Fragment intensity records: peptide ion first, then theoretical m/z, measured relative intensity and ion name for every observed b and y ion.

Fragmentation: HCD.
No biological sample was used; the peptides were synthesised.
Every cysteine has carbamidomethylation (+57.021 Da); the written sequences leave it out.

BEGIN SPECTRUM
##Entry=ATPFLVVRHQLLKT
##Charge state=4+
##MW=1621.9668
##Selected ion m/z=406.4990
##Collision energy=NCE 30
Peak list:
add_peak(120.066, 42) (y(1))
add_peak(173.092, 100) (b(2))
add_peak(248.160, 62) (y(2))
add_peak(361.245, 16) (y(3))
add_peak(365.233, 4) (y(9)^3)
add_peak(370.227, 2) (y(6)^2)
add_peak(402.928, 5) (y(10)^3)
add_peak(448.277, 6) (y(7)^2)
add_peak(451.950, 10) (y(11)^3)
add_peak(474.329, 8) (y(4))
add_peak(484.301, 44) (y(12)^3)
add_peak(497.811, 43) (y(8)^2)
add_peak(547.346, 63) (y(9)^2)
add_peak(603.888, 78) (y(10)^2)
add_peak(677.422, 56) (y(11)^2)
add_peak(725.948, 1) (y(12)^2)
add_peak(739.446, 3) (y(6))
add_peak(752.462, 6) (b(13)^2)
add_peak(895.547, 2) (y(7))
add_peak(994.616, 11) (y(8))
add_peak(1093.684, 4) (y(9))
END SPECTRUM

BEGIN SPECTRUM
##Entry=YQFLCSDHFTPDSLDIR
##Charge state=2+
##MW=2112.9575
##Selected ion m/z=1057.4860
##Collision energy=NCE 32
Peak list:
add_peak(175.119, 14) (y(1))
add_peak(288.203, 100) (y(2))
add_peak(292.129, 40) (b(2))
add_peak(403.230, 5) (y(3))
add_peak(439.198, 25) (b(3))
add_peak(516.314, 2) (y(4))
add_peak(552.282, 4) (b(4))
add_peak(600.804, 3) (y(10)^2)
add_peak(603.346, 31) (y(5))
add_peak(701.833, 2) (y(12)^2)
add_peak(712.312, 2) (b(5))
add_peak(718.373, 3) (y(6))
add_peak(781.849, 11) (y(13)^2)
add_peak(815.426, 41) (y(7))
add_peak(838.391, 10) (y(14)^2)
add_peak(911.925, 20) (y(15)^2)
add_peak(914.371, 3) (b(7))
add_peak(916.473, 25) (y(8))
add_peak(975.954, 3) (y(16)^2)
add_peak(1051.430, 11) (b(8))
add_peak(1063.542, 21) (y(9))
add_peak(1198.499, 11) (b(9))
add_peak(1200.601, 21) (y(10))
add_peak(1299.546, 12) (b(10))
add_peak(1315.628, 7) (y(11))
add_peak(1402.660, 13) (y(12))
add_peak(1511.626, 5) (b(12))
add_peak(1562.690, 14) (y(13))
add_peak(1675.774, 5) (y(14))
add_peak(1711.742, 1) (b(14))
add_peak(1822.843, 4) (y(15))
add_peak(1826.769, 11) (b(15))
END SPECTRUM

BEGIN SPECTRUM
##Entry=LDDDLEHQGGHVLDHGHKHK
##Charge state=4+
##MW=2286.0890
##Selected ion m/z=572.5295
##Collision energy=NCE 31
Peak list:
add_peak(147.113, 17) (y(1))
add_peak(229.118, 29) (b(2))
add_peak(284.172, 21) (y(2))
add_peak(344.145, 7) (b(3))
add_peak(372.207, 23) (y(6)^2)
add_peak(412.267, 5) (y(3))
add_peak(429.720, 3) (y(7)^2)
add_peak(459.172, 8) (b(4))
add_peak(486.262, 4) (y(8)^2)
add_peak(529.606, 12) (y(14)^3)
add_peak(535.796, 5) (y(9)^2)
add_peak(549.326, 2) (y(4))
add_peak(572.621, 17) (y(15)^3)
add_peak(604.326, 5) (y(10)^2)
add_peak(606.347, 8) (y(5))
add_peak(609.263, 4) (b(11)^2)
add_peak(632.837, 2) (y(11)^2)
add_peak(648.658, 12) (y(17)^3)
add_peak(658.797, 9) (b(12)^2)
add_peak(687.000, 54) (y(18)^3)
add_peak(714.335, 9) (b(19)^3)
add_peak(725.342, 100) (y(19)^3)
add_peak(743.406, 13) (y(6))
add_peak(772.852, 6) (b(14)^2)
add_peak(793.906, 19) (y(14)^2)
add_peak(838.358, 1) (b(7))
add_peak(858.433, 17) (y(7))
add_peak(914.969, 3) (y(16)^2)
add_peak(971.517, 7) (y(8))
add_peak(1023.438, 2) (b(9))
add_peak(1070.585, 2) (y(9))
add_peak(1316.587, 2) (b(12))
END SPECTRUM

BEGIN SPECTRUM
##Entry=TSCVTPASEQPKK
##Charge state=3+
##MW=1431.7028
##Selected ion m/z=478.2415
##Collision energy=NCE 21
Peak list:
add_peak(147.113, 2) (y(1))
add_peak(189.087, 28) (b(2))
add_peak(349.118, 4) (b(3))
add_peak(358.701, 3) (y(6)^2)
add_peak(372.261, 3) (y(3))
add_peak(442.745, 24) (y(8)^2)
add_peak(448.186, 4) (b(4))
add_peak(493.269, 26) (y(9)^2)
add_peak(500.319, 2) (y(4))
add_peak(542.803, 23) (y(10)^2)
add_peak(549.234, 3) (b(5))
add_peak(622.819, 100) (y(11)^2)
add_peak(629.362, 2) (y(5))
add_peak(666.335, 23) (y(12)^2)
add_peak(716.394, 6) (y(6))
add_peak(787.431, 2) (y(7))
add_peak(884.484, 12) (y(8))
add_peak(985.531, 5) (y(9))
END SPECTRUM

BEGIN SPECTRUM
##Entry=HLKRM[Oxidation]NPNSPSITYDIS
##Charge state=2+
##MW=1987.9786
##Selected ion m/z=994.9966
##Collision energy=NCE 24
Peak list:
add_peak(110.071, 2) (immonium H)
add_peak(251.150, 15) (b(2))
add_peak(334.161, 1) (y(3))
add_peak(379.245, 4) (b(3))
add_peak(535.346, 3) (b(4))
add_peak(598.272, 2) (y(5))
add_peak(639.822, 2) (b(11)^2)
add_peak(682.382, 5) (b(5))
add_peak(696.364, 18) (b(12)^2)
add_peak(746.888, 19) (b(13)^2)
add_peak(796.425, 16) (b(6))
add_peak(828.420, 21) (b(14)^2)
add_peak(869.925, 10) (y(15)^2)
add_peak(885.933, 100) (b(15)^2)
add_peak(895.441, 13) (y(8))
add_peak(926.467, 4) (y(16)^2)
add_peak(942.475, 93) (b(16)^2)
add_peak(982.473, 3) (y(9))
add_peak(1094.552, 8) (b(9))
add_peak(1096.516, 2) (y(10))
add_peak(1193.568, 8) (y(11))
add_peak(1391.721, 3) (b(12))
add_peak(1610.748, 2) (y(14))
add_peak(1738.843, 2) (y(15))
END SPECTRUM

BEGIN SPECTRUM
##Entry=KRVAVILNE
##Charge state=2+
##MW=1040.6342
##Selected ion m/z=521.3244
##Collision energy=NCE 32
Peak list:
add_peak(148.060, 17) (y(1))
add_peak(262.103, 50) (y(2))
add_peak(277.692, 2) (b(5)^2)
add_peak(285.203, 4) (b(2))
add_peak(334.234, 15) (b(6)^2)
add_peak(375.187, 9) (y(3))
add_peak(390.776, 11) (b(7)^2)
add_peak(447.798, 7) (b(8)^2)
add_peak(455.309, 7) (b(4))
add_peak(554.377, 39) (b(5))
add_peak(667.461, 100) (b(6))
add_peak(780.545, 74) (b(7))
add_peak(894.588, 17) (b(8))
END SPECTRUM

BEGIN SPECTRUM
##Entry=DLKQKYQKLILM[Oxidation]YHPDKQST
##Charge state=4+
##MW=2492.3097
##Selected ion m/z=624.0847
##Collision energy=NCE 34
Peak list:
add_peak(104.052, 4) (immonium M)
add_peak(120.066, 100) (y(1))
add_peak(207.098, 58) (y(2))
add_peak(229.118, 50) (b(2))
add_peak(243.140, 4) (b(4)^2)
add_peak(335.156, 10) (y(3))
add_peak(338.169, 30) (y(6)^2)
add_peak(357.213, 13) (b(3))
add_peak(388.719, 7) (b(6)^2)
add_peak(406.698, 14) (y(7)^2)
add_peak(452.748, 7) (b(7)^2)
add_peak(463.251, 18) (y(4))
add_peak(485.272, 30) (b(4))
add_peak(488.230, 2) (y(8)^2)
add_peak(516.795, 27) (b(8)^2)
add_peak(561.748, 4) (y(9)^2)
add_peak(573.338, 27) (b(9)^2)
add_peak(578.278, 12) (y(5))
add_peak(607.003, 4) (b(14)^3)
add_peak(613.367, 8) (b(5))
add_peak(618.290, 13) (y(10)^2)
add_peak(629.880, 18) (b(10)^2)
add_peak(670.356, 7) (y(16)^3)
add_peak(674.832, 15) (y(11)^2)
add_peak(675.331, 94) (y(6))
add_peak(677.696, 7) (b(16)^3)
add_peak(713.042, 5) (y(17)^3)
add_peak(720.394, 6) (b(17)^3)
add_peak(731.374, 13) (y(12)^2)
add_peak(755.740, 11) (y(18)^3)
add_peak(759.939, 5) (b(12)^2)
add_peak(776.430, 8) (b(6))
add_peak(795.421, 8) (y(13)^2)
add_peak(812.390, 8) (y(7))
add_peak(841.471, 6) (b(13)^2)
add_peak(904.489, 8) (b(7))
add_peak(975.453, 5) (y(8))
END SPECTRUM

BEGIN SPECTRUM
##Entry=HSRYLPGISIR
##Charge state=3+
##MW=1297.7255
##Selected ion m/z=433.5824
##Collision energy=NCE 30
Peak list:
add_peak(175.119, 27) (y(1))
add_peak(191.103, 11) (b(3)^2)
add_peak(272.635, 20) (b(4)^2)
add_peak(288.203, 4) (y(2))
add_peak(321.700, 54) (y(6)^2)
add_peak(329.177, 46) (b(5)^2)
add_peak(375.235, 38) (y(3))
add_peak(377.703, 10) (b(6)^2)
add_peak(381.199, 9) (b(3))
add_peak(406.214, 20) (b(7)^2)
add_peak(462.756, 3) (b(8)^2)
add_peak(488.319, 18) (y(4))
add_peak(506.272, 8) (b(9)^2)
add_peak(537.825, 3) (y(9)^2)
add_peak(544.263, 12) (b(4))
add_peak(545.341, 67) (y(5))
add_peak(581.341, 100) (y(10)^2)
add_peak(642.393, 97) (y(6))
add_peak(657.347, 36) (b(5))
add_peak(755.477, 3) (y(7))
add_peak(811.421, 17) (b(7))
add_peak(918.541, 2) (y(8))
END SPECTRUM

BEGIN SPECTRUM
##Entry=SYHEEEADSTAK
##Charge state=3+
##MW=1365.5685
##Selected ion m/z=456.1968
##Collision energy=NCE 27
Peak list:
add_peak(147.113, 13) (y(1))
add_peak(203.618, 4) (y(4)^2)
add_peak(218.150, 16) (y(2))
add_peak(261.132, 4) (y(5)^2)
add_peak(296.650, 5) (y(6)^2)
add_peak(319.198, 17) (y(3))
add_peak(323.627, 10) (b(5)^2)
add_peak(388.148, 24) (b(6)^2)
add_peak(406.230, 60) (y(4))
add_peak(423.667, 9) (b(7)^2)
add_peak(481.180, 4) (b(8)^2)
add_peak(517.204, 18) (b(4))
add_peak(521.257, 100) (y(5))
add_peak(558.744, 13) (y(10)^2)
add_peak(592.294, 62) (y(6))
add_peak(640.276, 10) (y(11)^2)
add_peak(646.247, 39) (b(5))
add_peak(721.336, 11) (y(7))
add_peak(775.289, 48) (b(6))
add_peak(846.326, 9) (b(7))
add_peak(979.421, 3) (y(9))
add_peak(1048.385, 2) (b(9))
END SPECTRUM

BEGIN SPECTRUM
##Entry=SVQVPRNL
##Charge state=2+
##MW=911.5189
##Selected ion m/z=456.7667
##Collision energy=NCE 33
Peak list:
add_peak(187.108, 22) (b(2))
add_peak(250.153, 8) (y(4)^2)
add_peak(315.166, 20) (b(3))
add_peak(402.246, 3) (y(3))
add_peak(414.235, 1) (b(4))
add_peak(499.299, 100) (y(4))
add_peak(598.367, 37) (y(5))
add_peak(726.426, 66) (y(6))
END SPECTRUM